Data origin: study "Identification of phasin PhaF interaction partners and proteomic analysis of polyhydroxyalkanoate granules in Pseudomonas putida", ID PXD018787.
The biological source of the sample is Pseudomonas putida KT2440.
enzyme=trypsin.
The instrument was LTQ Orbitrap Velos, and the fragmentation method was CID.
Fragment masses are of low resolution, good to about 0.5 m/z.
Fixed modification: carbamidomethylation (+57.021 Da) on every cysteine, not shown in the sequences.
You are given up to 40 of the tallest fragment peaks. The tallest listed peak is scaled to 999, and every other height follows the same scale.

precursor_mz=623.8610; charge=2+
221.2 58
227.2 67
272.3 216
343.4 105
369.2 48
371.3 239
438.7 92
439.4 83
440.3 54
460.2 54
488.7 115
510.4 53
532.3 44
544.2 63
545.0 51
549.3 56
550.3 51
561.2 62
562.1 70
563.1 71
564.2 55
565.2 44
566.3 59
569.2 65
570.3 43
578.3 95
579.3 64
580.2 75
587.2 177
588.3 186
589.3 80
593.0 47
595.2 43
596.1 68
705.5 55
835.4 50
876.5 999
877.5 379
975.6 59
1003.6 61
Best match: SALVPFFAGIPK
Est. probability: 90%
Modified residues: none; Theoretical neutral mass: 1245.7121 Da; Matched intensity: 52%; Cleavages seen: 3 of 11; Protein's organism: Pseudomonas putida; Order taken from the database: S1-L3, P5-I10, P11-K12
Annotation:
ion	m/z
y8	876.5
y8++	438.7
y9++	488.7
b3	272.3
b4	371.3
b10	1003.6
y2-NH3	227.2
a4	343.4
y8 iso1	877.5